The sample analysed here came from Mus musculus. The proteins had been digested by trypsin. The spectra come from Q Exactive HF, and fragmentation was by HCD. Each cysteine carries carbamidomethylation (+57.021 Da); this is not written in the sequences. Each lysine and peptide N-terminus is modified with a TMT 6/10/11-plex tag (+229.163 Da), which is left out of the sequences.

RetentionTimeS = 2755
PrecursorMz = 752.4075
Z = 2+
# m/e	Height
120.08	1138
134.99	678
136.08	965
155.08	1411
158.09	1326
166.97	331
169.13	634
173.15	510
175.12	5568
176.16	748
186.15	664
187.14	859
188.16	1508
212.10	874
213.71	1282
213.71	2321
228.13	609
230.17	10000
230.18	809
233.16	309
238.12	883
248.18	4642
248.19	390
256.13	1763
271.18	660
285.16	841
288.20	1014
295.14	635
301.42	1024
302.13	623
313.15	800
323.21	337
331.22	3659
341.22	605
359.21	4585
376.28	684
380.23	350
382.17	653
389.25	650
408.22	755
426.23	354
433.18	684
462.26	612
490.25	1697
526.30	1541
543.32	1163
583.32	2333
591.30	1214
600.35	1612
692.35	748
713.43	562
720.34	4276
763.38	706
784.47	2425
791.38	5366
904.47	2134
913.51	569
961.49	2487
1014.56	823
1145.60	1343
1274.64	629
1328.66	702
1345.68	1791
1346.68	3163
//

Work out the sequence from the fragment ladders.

With m/z 752.4075 and charge 2+, the precursor has a neutral mass of 1502.800 Da.

y series (read from the C-terminus; start 19.018, water plus a proton):
y1 175.12: +156.10 = R
y2 288.20: +113.08 = L/I
y3 389.25: +101.05 = T
y5 543.32: +154.07 = a gap that fits G + P (order open)
y6 600.35: +57.03 = G
y7 713.43: +113.08 = L/I
y8 784.47: +71.04 = A
y9 913.51: +129.04 = E
y10 1014.56: +101.05 = T
y11 1145.60: +131.04 = M
Subtract the last y ion from the whole peptide (MH+): 358.21 = E with the terminal +229.16

b ladder, starting at 1.007 for a proton, read from the N-terminus:
b1 359.21: +358.20 = E with the terminal +229.16
b2 490.25: +131.04 = M
b3 591.30: +101.05 = T
b4 720.34: +129.04 = E
b5 791.38: +71.04 = A
b6 904.47: +113.09 = L/I
b7 961.49: +57.02 = G

Reading, N- to C-terminus: EMTEALG[154.07]TLR (unresolved stretches are given as masses). I and L are not distinguished.

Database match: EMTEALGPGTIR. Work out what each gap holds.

PG accounts for the 154.07 gap (calc. 154.074).
The peptide's calculated mass is 1502.797 Da.

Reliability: 99%
Matched peaks: internal GP (155.08) | y1-17 (158.09) | y1 (175.12) | internal GPG (212.10) | tag ion (230.17) | internal PGT-18 (238.12) | internal PGT (256.13) | y2-17 (271.18) | y2 (288.20) | internal TEA (302.13) | internal GPGT (313.15) | a1 (331.22) | b1 (359.21) | y3 (389.25) | internal MTEA (433.18) | a2 (462.26) | b2 (490.25) | y5-17 (526.30) | y5 (543.32) | y6-17 (583.32) | b3 (591.30) | y6 (600.35) | a4 (692.35) | y7 (713.43) | b4 (720.34) | a5 (763.38) | y8 (784.47) | b5 (791.38) | b6 (904.47) | y9 (913.51) | b7 (961.49) | y10 (1014.56) | y11 (1145.60)